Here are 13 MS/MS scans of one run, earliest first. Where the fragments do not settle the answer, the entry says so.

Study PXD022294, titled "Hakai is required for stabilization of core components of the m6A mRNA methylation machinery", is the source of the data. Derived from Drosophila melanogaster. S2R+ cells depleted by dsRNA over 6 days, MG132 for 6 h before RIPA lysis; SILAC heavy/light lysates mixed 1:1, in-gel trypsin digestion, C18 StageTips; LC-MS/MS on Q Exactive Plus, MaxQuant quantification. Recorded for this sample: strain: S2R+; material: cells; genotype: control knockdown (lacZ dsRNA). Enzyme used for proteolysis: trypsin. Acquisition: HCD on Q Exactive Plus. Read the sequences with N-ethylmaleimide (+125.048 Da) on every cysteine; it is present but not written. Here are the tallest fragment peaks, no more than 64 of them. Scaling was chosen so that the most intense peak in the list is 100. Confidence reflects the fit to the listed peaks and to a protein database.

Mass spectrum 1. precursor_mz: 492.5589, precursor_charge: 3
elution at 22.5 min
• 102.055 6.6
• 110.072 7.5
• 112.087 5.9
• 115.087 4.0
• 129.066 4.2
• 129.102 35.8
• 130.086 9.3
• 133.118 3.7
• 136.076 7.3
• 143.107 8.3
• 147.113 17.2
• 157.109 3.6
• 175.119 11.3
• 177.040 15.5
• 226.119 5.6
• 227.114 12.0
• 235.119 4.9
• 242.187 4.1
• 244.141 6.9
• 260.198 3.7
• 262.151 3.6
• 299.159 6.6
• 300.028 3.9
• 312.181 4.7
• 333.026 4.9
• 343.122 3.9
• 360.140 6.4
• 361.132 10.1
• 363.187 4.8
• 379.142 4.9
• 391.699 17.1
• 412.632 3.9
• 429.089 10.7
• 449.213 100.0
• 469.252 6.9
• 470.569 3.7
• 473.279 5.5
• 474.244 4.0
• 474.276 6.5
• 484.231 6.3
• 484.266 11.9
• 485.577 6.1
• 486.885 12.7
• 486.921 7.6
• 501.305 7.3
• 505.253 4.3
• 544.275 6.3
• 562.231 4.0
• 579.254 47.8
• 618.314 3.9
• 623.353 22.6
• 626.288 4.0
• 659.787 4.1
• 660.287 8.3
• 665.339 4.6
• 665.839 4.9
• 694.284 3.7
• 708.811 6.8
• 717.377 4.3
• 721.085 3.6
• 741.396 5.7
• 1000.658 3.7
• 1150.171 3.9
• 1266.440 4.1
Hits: {"RSGYDDRGYGSSR": "99%"}
Calculated mass: 1474.6549 Da
Precursor mass error: -0.0 ppm
Bonds covered: 7 of 12
Precursor neutral mass: 1474.655 Da
Interpreted peaks: [(449.21, "y8 2+"), (579.25, "b5"), (391.70, "y7 2+"), (486.89, "p-NH3 3+"), (227.11, "b2-NH3"), (175.12, "y1"), (660.29, "y12 2+"), (136.08, "Y immonium"), (244.14, "b2"), (112.09, "R-NH3 immonium"), (562.23, "b5-NH3"), (626.29, "y6"), (694.28, "b6"), (262.15, "y2"), (157.11, "y1-H2O")]

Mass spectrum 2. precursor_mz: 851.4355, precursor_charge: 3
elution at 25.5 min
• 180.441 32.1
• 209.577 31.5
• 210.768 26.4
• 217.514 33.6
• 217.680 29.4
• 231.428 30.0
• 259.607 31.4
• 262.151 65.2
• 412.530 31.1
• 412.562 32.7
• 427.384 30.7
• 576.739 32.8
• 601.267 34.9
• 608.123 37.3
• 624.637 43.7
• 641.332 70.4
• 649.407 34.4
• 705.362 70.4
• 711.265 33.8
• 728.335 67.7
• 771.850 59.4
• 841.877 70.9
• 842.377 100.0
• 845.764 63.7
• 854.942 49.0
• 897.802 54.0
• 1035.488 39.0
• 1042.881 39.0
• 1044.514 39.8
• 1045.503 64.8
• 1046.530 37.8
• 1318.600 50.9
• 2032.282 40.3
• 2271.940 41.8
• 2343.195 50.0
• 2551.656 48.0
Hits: {"RLPQQHQGQAHQVAQQQQSQAR": "60%"}
Precursor neutral mass: 2551.285 Da
Interpreted peaks: [(641.33, "b11 2+"), (705.36, "b12 2+"), (845.76, "p-NH3 3+"), (1044.51, "y9"), (1046.53, "b18 2+")]

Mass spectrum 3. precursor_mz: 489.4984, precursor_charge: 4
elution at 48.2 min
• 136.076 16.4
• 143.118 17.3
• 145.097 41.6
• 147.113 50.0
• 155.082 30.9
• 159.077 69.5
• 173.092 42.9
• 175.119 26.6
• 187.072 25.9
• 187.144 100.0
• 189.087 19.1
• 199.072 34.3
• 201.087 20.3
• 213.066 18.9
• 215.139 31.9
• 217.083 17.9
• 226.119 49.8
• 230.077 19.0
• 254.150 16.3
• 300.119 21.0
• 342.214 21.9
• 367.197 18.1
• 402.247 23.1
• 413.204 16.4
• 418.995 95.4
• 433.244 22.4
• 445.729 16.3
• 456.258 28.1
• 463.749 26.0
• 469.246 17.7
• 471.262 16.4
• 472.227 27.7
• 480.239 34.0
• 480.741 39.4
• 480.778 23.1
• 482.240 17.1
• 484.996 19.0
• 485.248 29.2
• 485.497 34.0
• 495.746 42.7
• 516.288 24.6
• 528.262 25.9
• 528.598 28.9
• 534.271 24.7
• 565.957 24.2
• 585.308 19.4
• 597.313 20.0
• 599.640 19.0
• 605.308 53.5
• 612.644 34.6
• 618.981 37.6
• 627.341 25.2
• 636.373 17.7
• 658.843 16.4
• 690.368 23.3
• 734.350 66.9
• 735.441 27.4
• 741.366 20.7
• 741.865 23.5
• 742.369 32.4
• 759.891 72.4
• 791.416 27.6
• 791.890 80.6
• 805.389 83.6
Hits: {"TGTITTFKDAHNM[Oxidation]KVM[Oxidation]K": "90%"}
Calculated mass: 1953.9652 Da
Precursor mass error: -0.4 ppm
Bonds covered: 6 of 16
Precursor neutral mass: 1953.964 Da
Interpreted peaks: [(791.89, "y13 2+"), (759.89, "y13-CH4SO 2+"), (159.08, "b2"), (147.11, "y1"), (495.75, "y8 2+"), (485.50, "p-H2O 4+ iso2"), (742.37, "y12 2+ iso2"), (485.25, "p-H2O 4+ iso1"), (528.60, "y13 3+ iso1"), (463.75, "y8-CH4SO 2+"), (528.26, "y13 3+"), (565.96, "y14 3+"), (741.87, "y12 2+ iso1"), (741.37, "y12 2+"), (599.64, "y15 3+"), (485.00, "p-H2O 4+")]

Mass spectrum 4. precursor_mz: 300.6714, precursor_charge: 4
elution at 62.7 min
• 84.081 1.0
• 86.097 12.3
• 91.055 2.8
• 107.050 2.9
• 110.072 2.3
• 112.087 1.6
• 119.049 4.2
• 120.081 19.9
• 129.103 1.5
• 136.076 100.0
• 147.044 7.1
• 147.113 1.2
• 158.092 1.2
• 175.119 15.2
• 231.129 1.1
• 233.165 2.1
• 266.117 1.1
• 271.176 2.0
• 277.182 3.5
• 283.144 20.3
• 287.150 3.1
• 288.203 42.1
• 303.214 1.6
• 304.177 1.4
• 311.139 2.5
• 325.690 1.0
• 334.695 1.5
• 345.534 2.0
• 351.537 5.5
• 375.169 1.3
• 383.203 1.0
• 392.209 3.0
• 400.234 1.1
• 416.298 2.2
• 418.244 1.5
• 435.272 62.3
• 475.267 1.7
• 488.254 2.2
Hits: {"FRIDDHLKR": "99%"}
Calculated mass: 1198.6571 Da
Precursor mass error: -0.5 ppm
Bonds covered: 8 of 8
Precursor neutral mass: 1198.656 Da
Interpreted peaks: [(120.08, "F immonium"), (175.12, "y1"), (86.10, "L/I immonium"), (351.54, "y8 3+"), (277.18, "y4 2+"), (287.15, "b2-NH3"), (392.21, "y6 2+"), (110.07, "H immonium"), (416.30, "y3"), (112.09, "R-NH3 immonium"), (303.21, "y2"), (334.70, "y5 2+"), (304.18, "b2"), (158.09, "y1-NH3"), (400.23, "b3-NH3"), (325.69, "y5-H2O 2+"), (383.20, "y6-H2O 2+"), (84.08, "K-NH3 immonium")]

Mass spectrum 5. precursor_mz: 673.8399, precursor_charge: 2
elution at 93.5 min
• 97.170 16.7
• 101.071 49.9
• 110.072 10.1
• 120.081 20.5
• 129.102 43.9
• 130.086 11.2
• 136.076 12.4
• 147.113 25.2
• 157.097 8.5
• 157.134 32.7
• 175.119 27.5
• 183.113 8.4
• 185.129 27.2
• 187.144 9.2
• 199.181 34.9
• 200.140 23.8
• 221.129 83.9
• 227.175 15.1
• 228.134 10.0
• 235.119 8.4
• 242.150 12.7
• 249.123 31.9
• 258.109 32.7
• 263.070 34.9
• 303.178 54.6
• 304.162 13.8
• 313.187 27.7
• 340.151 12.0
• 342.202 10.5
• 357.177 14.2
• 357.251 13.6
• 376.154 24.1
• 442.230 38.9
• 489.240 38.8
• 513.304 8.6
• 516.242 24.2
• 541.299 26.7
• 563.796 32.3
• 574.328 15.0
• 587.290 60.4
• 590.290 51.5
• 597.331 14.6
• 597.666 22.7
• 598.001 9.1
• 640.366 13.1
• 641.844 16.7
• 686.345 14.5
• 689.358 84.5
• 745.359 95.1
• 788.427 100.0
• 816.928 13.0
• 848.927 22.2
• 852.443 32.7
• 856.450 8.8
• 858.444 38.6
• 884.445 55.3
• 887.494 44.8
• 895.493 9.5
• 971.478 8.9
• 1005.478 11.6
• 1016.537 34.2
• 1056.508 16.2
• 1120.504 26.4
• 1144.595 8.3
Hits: {"LLDM[Oxidation]LASPNSNR": "99%"}
Calculated mass: 1345.6660 Da
Precursor mass error: -0.6 ppm
Bonds covered: 7 of 11
Precursor neutral mass: 1345.665 Da
Interpreted peaks: [(745.36, "y7"), (587.29, "y5"), (489.24, "b4"), (858.44, "y8"), (199.18, "a2"), (175.12, "y1"), (1120.50, "y10"), (376.15, "internal LDM[Oxidation]"), (641.84, "p-CH4SO 2+"), (1056.51, "y10-CH4SO"), (227.18, "b2"), (1005.48, "y9"), (342.20, "b3"), (971.48, "b9")]

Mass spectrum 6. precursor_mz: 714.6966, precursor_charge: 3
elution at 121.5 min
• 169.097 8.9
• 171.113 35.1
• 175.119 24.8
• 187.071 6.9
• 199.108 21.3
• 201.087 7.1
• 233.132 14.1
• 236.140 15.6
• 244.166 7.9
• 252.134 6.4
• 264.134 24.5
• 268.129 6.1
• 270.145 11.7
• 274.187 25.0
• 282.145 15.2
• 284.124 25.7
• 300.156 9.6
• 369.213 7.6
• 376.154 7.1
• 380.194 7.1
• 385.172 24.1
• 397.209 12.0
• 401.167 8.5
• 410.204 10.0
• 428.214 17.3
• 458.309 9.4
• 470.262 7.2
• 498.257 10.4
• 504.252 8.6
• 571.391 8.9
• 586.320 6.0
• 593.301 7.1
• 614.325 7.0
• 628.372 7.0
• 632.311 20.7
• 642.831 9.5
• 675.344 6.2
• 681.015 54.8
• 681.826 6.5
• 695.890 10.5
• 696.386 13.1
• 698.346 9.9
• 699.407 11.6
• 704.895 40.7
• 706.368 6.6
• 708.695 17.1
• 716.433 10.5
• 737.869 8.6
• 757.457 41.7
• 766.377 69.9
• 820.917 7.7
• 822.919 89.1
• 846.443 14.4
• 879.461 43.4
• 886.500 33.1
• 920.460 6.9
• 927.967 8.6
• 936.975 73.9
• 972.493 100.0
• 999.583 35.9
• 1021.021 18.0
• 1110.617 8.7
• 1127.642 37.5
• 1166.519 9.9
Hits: {"TPADIIGLRDEDTIQNSQR": "99%"}
Calculated mass: 2141.0713 Da
Precursor mass error: -1.5 ppm
Bonds covered: 12 of 18
Precursor neutral mass: 2141.068 Da
Interpreted peaks: [(972.49, "y17 2+"), (822.92, "y14 2+"), (936.98, "y16 2+"), (766.38, "y13 2+"), (681.02, "y18 3+"), (879.46, "y15 2+"), (171.11, "a2"), (284.12, "internal PAD"), (175.12, "y1"), (385.17, "b4"), (199.11, "b2"), (632.31, "y5"), (1021.02, "y18 2+"), (708.70, "p-H2O 3+"), (846.44, "y7"), (397.21, "internal PADI"), (270.15, "b3"), (498.26, "b5"), (300.16, "internal ADI"), (169.10, "internal PA"), (737.87, "y12 2+"), (504.25, "y4"), (927.97, "y16-H2O 2+"), (470.26, "a5"), (920.46, "b17 2+"), (187.07, "internal AD"), (252.13, "b3-H2O")]

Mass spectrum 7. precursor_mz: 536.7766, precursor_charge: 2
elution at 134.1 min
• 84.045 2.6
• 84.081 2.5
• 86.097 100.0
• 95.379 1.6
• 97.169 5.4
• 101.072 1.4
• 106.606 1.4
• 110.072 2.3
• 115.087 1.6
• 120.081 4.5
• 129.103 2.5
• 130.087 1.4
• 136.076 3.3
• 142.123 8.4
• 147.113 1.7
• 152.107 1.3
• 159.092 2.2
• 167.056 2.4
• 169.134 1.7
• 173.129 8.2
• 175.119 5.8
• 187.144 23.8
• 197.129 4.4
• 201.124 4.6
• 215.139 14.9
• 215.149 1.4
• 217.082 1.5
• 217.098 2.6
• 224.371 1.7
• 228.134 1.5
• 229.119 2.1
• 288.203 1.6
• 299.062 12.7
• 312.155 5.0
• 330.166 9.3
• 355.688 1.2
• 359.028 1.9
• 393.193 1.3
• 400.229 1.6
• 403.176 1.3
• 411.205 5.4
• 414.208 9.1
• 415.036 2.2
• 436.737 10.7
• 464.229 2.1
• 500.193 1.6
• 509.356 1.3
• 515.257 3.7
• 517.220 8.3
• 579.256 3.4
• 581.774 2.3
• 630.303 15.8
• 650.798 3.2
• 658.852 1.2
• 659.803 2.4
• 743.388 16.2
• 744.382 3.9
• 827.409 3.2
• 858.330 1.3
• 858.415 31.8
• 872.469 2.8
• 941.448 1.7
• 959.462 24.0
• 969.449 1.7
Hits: {"ITDLLNCR": "99%"}
Calculated mass: 1071.5383 Da
Precursor mass error: +0.3 ppm
Bonds covered: 7 of 7
Precursor neutral mass: 1071.539 Da
Interpreted peaks: [(86.10, "L/I immonium"), (858.42, "y6"), (959.46, "y7"), (187.14, "a2"), (743.39, "y5"), (630.30, "y4"), (215.14, "b2"), (330.17, "b3"), (517.22, "y3"), (175.12, "y1"), (312.16, "b3-H2O"), (201.12, "internal DL-CO"), (197.13, "b2-H2O"), (229.12, "internal DL"), (941.45, "y7-H2O"), (500.19, "y3-NH3"), (228.13, "internal LN"), (217.08, "internal TD"), (403.18, "y2")]

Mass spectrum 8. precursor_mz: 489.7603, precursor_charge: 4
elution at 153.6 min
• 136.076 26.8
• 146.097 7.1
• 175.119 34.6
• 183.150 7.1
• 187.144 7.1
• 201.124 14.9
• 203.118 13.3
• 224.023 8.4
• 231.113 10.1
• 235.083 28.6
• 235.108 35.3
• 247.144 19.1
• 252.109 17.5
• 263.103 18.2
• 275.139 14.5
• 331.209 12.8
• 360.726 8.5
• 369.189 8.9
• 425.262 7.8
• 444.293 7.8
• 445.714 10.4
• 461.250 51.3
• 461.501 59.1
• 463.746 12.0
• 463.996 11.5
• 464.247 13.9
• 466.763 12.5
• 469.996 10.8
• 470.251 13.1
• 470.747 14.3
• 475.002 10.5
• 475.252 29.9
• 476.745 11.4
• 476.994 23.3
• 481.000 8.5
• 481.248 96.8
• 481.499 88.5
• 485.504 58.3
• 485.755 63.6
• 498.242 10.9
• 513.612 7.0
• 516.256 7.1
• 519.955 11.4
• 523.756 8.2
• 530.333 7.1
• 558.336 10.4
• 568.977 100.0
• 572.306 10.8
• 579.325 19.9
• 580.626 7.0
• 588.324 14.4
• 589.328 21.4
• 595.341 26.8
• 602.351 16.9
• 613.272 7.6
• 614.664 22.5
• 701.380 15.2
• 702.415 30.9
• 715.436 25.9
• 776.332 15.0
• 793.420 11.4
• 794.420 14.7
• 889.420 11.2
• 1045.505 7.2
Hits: {"NHFRPDFNLREILER": "99%"}
Calculated mass: 1955.0126 Da
Precursor mass error: -0.2 ppm
Bonds covered: 7 of 14
Precursor neutral mass: 1955.012 Da
Interpreted peaks: [(568.98, "y13 3+"), (485.76, "p-NH3 4+ iso1"), (461.50, "y14 4+ iso1"), (485.50, "p-NH3 4+"), (461.25, "y14 4+"), (175.12, "y1"), (235.08, "b2-NH3"), (595.34, "y9 2+"), (614.66, "y14 3+"), (252.11, "b2"), (701.38, "y11 2+"), (519.96, "y12 3+"), (369.19, "internal RPD"), (516.26, "internal FRPD"), (530.33, "y4")]

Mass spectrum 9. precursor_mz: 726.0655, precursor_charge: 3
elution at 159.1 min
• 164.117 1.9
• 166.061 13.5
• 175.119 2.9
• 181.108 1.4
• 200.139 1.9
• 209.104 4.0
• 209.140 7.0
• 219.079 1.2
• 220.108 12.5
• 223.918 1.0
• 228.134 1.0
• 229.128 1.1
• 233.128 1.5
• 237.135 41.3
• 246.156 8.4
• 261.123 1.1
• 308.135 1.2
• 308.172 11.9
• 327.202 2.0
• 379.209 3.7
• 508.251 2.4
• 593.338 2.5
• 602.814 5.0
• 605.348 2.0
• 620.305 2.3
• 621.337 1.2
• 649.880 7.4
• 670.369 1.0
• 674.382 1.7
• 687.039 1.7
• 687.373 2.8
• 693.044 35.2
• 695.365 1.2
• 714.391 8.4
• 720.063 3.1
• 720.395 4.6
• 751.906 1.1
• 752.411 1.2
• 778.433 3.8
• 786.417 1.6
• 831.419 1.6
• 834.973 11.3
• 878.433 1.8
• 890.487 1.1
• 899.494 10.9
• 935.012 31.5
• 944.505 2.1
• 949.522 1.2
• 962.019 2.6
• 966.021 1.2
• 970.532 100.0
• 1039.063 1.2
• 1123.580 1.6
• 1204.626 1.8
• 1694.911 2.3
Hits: {"VHAAELQELRQNLSVLEAR": "99%"}
Calculated mass: 2175.1760 Da
Precursor mass error: -0.6 ppm
Bonds covered: 12 of 18
Precursor neutral mass: 2175.175 Da
Interpreted peaks: [(970.53, "y17 2+"), (237.14, "b2"), (693.04, "y18 3+"), (935.01, "y16 2+"), (308.17, "b3"), (834.97, "y14 2+"), (899.49, "y15 2+"), (246.16, "y2"), (649.88, "y11 2+"), (209.14, "a2"), (720.40, "p-NH3 3+"), (209.10, "internal HA"), (778.43, "y13 2+"), (379.21, "b4"), (720.06, "p-H2O 3+"), (175.12, "y1"), (962.02, "y17-NH3 2+"), (593.34, "y10 2+"), (508.25, "b5"), (200.14, "internal NL-CO"), (878.43, "b8"), (674.38, "y6"), (786.42, "b14-H2O 2+"), (181.11, "internal HA-CO"), (621.34, "b6"), (695.37, "b12 2+"), (752.41, "b13 2+ iso1"), (966.02, "b17 2+"), (1039.06, "y18 2+"), (890.49, "y15-H2O 2+"), (229.13, "y2-NH3"), (751.91, "b13 2+"), (228.13, "internal NL")]

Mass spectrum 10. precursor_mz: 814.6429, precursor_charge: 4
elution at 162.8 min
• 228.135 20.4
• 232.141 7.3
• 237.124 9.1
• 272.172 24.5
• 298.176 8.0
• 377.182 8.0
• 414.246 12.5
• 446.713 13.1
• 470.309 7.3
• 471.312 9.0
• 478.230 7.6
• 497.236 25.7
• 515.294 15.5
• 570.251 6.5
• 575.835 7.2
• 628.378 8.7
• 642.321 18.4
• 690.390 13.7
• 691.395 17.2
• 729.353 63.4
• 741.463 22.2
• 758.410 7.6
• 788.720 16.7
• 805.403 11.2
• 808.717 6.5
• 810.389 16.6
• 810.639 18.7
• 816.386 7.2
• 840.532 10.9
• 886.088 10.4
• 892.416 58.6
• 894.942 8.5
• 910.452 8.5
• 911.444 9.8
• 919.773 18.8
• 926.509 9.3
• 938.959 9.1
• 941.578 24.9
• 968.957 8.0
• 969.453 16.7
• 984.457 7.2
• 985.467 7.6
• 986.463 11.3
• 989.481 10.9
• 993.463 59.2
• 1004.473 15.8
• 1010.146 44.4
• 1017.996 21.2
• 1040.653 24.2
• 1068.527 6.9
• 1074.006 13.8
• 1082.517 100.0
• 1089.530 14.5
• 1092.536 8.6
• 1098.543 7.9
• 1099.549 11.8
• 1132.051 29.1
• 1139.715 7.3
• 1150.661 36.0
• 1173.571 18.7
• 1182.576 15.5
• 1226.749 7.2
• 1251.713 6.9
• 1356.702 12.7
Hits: {"NIDGVTHNVEEEVRNLGTGEVTYSTQEHK": "90%"}
Calculated mass: 3254.5440 Da
Precursor mass error: -0.5 ppm
Bonds covered: 12 of 28
Precursor neutral mass: 3254.542 Da
Interpreted peaks: [(1082.52, "b20 2+"), (729.35, "y6"), (993.46, "y8"), (892.42, "y7"), (1010.15, "y27 3+"), (1132.05, "b21 2+"), (497.24, "y8 2+"), (1018.00, "b19 2+"), (228.14, "b2"), (919.77, "y24 3+"), (810.64, "p-NH3 4+ iso1"), (1173.57, "b22-H2O 2+"), (642.32, "y5"), (788.72, "b22 3+"), (810.39, "p-NH3 4+"), (1182.58, "b22 2+"), (1074.01, "b20-NH3 2+"), (446.71, "y7 2+"), (989.48, "b18 2+"), (886.09, "y23 3+"), (938.96, "b17 2+"), (1092.54, "y9"), (910.45, "b16 2+")]

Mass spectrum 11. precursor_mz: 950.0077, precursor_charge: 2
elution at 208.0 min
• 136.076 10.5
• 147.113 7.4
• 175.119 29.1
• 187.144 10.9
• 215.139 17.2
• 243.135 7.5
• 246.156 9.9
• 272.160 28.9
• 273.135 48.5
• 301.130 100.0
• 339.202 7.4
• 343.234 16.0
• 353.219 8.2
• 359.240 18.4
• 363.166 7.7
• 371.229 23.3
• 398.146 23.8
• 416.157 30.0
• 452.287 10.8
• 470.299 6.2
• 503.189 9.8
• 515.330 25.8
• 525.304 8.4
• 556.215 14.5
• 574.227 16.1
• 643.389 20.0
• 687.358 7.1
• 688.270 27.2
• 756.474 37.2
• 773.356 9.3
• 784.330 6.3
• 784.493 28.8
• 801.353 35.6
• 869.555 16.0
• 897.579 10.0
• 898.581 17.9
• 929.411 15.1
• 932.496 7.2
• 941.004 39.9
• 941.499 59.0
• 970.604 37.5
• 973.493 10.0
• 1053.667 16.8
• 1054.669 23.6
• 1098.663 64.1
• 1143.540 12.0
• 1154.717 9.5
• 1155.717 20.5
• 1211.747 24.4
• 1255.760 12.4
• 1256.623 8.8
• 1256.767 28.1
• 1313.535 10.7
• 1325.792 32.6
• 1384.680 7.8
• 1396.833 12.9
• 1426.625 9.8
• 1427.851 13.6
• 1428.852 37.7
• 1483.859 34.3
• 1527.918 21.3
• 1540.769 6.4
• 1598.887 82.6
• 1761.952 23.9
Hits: {"HYDSANIQTILQGVLAR": "99%"}
Calculated mass: 1898.0010 Da
Precursor mass error: -0.1 ppm
Bonds covered: 15 of 16
Precursor neutral mass: 1898.001 Da
Interpreted peaks: [(301.13, "b2"), (1598.89, "y15"), (1098.66, "y10"), (941.50, "p-NH3 2+"), (273.14, "a2"), (941.00, "p-H2O 2+"), (970.60, "y9"), (756.47, "y7"), (801.35, "b7"), (1483.86, "y14"), (1325.79, "y12"), (416.16, "b3"), (175.12, "y1"), (688.27, "b6"), (515.33, "y5"), (1211.75, "y11"), (1761.95, "y16"), (398.15, "b3-H2O"), (643.39, "y6"), (359.24, "y3"), (574.23, "b5"), (869.56, "y8"), (929.41, "b8"), (556.22, "b5-H2O"), (1396.83, "y13"), (1143.54, "b10"), (136.08, "Y immonium"), (246.16, "y2"), (503.19, "b4"), (773.36, "a7"), (1256.62, "b11"), (1384.68, "b12"), (1540.77, "b14"), (784.33, "b7-NH3")]
Likely co-fragmented peptide: TLGVVTATTGVLPQLSVIK/2 at m/z 949.07, with y1 147.11, b2 215.14, b3 272.16, b4 371.23, b5 470.30, y7 784.49, y8 897.58, y10 1053.67, y11 1154.72, y12 1255.76, y14 1427.85

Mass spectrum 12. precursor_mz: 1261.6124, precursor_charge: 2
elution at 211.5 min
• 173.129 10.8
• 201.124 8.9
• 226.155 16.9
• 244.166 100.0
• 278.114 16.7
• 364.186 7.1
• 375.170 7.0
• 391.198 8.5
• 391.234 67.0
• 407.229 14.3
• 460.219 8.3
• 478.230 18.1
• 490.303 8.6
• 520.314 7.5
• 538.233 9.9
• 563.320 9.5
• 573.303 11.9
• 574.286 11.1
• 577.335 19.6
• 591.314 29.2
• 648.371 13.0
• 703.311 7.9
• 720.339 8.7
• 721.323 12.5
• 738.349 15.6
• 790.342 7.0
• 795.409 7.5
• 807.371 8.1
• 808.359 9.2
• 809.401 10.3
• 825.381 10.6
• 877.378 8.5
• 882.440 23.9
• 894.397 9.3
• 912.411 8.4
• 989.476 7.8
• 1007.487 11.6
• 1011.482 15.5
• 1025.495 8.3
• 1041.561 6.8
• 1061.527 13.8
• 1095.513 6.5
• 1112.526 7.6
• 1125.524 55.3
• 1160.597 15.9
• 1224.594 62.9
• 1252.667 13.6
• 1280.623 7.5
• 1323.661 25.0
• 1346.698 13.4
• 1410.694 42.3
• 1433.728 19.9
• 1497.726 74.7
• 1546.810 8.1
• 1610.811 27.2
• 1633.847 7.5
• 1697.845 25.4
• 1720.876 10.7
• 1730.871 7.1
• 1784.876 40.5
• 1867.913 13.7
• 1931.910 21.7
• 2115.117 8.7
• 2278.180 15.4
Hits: {"SIYNLM[Oxidation]SSLSSVVNESM[Oxidation]ASVFPK": "99%"}
Calculated mass: 2521.2080 Da
Precursor mass error: +0.9 ppm
Bonds covered: 20 of 22
Precursor neutral mass: 2521.210 Da
Interpreted peaks: [(244.17, "y2"), (1497.73, "y14"), (391.23, "y3"), (1224.59, "y11"), (1125.52, "y10"), (1410.69, "y13"), (1784.88, "y17"), (591.31, "b5"), (1610.81, "y15"), (1697.85, "y16"), (1323.66, "y12"), (882.44, "y8"), (1931.91, "y18"), (1433.73, "y14-CH4SO"), (577.34, "y5"), (478.23, "b4"), (226.16, "y2-H2O"), (278.11, "internal YN"), (1160.60, "y11-CH4SO"), (738.35, "b6"), (1011.48, "y9"), (1061.53, "y10-CH4SO"), (1867.91, "y18-CH4SO"), (1346.70, "y13-CH4SO"), (648.37, "y6"), (721.32, "b6-NH3"), (573.30, "b5-H2O"), (1007.49, "b9-H2O"), (574.29, "b5-NH3"), (173.13, "a2"), (1720.88, "y17-CH4SO"), (825.38, "b7"), (538.23, "internal YNLM[Oxidation]"), (563.32, "a5"), (894.40, "b8-H2O"), (808.36, "b7-NH3"), (201.12, "b2"), (720.34, "b6-H2O"), (490.30, "y4"), (391.20, "internal IYN"), (912.41, "b8"), (1025.50, "b9"), (460.22, "b4-H2O"), (1546.81, "y15-CH4SO"), (807.37, "b7-H2O"), (1112.53, "b10"), (1633.85, "y16-CH4SO"), (795.41, "y7"), (1280.62, "b12-H2O"), (364.19, "b3"), (375.17, "internal NLM[Oxidation]"), (1095.51, "b10-NH3")]

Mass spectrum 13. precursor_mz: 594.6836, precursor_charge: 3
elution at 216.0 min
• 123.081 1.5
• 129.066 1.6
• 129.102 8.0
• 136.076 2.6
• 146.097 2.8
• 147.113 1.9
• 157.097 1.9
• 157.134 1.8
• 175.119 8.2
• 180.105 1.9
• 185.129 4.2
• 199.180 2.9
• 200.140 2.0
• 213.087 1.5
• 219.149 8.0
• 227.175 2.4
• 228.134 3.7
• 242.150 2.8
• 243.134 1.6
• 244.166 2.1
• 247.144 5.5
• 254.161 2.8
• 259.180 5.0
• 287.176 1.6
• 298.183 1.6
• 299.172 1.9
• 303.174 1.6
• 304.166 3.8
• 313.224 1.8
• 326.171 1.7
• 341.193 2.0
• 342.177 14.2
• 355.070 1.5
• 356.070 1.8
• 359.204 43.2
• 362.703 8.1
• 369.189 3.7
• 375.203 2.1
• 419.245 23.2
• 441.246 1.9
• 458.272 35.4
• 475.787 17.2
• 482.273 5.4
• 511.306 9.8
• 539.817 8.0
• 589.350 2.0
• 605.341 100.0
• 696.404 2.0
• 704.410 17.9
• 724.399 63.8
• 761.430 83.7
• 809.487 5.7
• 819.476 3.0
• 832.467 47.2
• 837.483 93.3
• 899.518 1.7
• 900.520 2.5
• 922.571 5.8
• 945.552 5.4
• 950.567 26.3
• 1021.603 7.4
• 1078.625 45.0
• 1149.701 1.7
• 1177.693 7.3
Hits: {"RPDLLELLAGVFVPSR": "90%"}
Calculated mass: 1781.0200 Da
Precursor mass error: +5.1 ppm
Bonds covered: 13 of 15
Precursor neutral mass: 1781.029 Da
Interpreted peaks: [(605.34, "y5"), (837.48, "b7"), (761.43, "y7"), (724.40, "b6"), (832.47, "y8"), (1078.63, "b10"), (359.20, "y3"), (458.27, "y4"), (950.57, "b8"), (419.25, "b7 2+"), (704.41, "y6"), (475.79, "b8 2+"), (342.18, "y3-NH3"), (511.31, "b9 2+"), (175.12, "y1"), (362.70, "b6 2+"), (219.15, "internal VF-CO"), (539.82, "b10 2+"), (129.10, "internal GV-CO"), (1021.60, "b9"), (1177.69, "b11"), (922.57, "a8"), (809.49, "a7"), (247.14, "internal VF"), (482.27, "b4"), (945.55, "y9"), (185.13, "internal LA"), (304.17, "internal GVF"), (228.13, "internal AGV"), (369.19, "b3"), (819.48, "b7-H2O"), (199.18, "internal LL-CO"), (254.16, "b2"), (242.15, "internal LAG"), (227.18, "internal LL"), (375.20, "internal AGVF"), (341.19, "a3"), (589.35, "b11 2+"), (696.40, "a6"), (180.11, "y3 2+"), (441.25, "y4-NH3"), (157.10, "internal GV"), (157.13, "internal LA-CO"), (1149.70, "a11"), (326.17, "internal PDL"), (298.18, "b5 2+"), (129.07, "internal AG"), (243.13, "internal LE"), (303.17, "y5 2+"), (213.09, "internal PD")]